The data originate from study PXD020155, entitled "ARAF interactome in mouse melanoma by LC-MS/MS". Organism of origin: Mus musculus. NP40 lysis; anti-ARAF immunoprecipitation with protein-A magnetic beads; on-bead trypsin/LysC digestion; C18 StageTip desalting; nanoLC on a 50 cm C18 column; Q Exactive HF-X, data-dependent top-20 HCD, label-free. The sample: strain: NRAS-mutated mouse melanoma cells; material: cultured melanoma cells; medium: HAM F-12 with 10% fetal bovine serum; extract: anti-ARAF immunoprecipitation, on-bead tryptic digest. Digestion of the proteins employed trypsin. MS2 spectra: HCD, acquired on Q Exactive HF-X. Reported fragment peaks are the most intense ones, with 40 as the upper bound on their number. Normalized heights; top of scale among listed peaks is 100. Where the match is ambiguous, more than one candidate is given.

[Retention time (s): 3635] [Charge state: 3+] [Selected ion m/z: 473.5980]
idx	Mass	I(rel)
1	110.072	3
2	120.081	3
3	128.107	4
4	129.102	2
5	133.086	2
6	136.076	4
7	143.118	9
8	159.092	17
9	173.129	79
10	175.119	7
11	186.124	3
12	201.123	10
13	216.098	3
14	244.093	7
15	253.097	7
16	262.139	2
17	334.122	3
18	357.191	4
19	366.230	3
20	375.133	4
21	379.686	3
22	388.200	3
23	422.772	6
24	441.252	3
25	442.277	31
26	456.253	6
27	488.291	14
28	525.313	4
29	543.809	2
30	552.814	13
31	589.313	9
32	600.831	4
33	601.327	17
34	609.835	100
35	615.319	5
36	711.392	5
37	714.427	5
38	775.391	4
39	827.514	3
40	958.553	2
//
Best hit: SINEMLLSRLSR (confident, 99%)
Molecular formula: C59H107N19O19S
Calculated mass: 1417.7711 Da
Matched intensity: 67%
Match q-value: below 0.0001
Protein match: HECT domain E3 ubiquitin protein ligase 4 (Hectd4, E9Q2E4)
Residues: 475-486
Taxon: Mus musculus
Identified fragments: 175.119 -> y1 | 366.230 -> y6++ | 422.772 -> y7++ | 488.291 -> y8++ | 552.814 -> y9++ | 609.835 -> y10++ | 201.123 -> b2 | 714.427 -> y6-NH3 | 827.514 -> y7-NH3 | 958.553 -> y8-NH3 | 543.809 -> y9-H2O++ | 600.831 -> y10-H2O++ | 601.327 -> y10-NH3++ | 173.129 -> a2 | 216.098 -> int(NE-CO) | 244.093 -> int(NE) | 375.133 -> int(NEM)
Probably mixed in: GLWM[+15.9949]PLGR, charge 2, m/z 473.25; its peaks: 357.191 -> b3 | 442.277 -> y4 | 589.313 -> y5 | 775.391 -> y6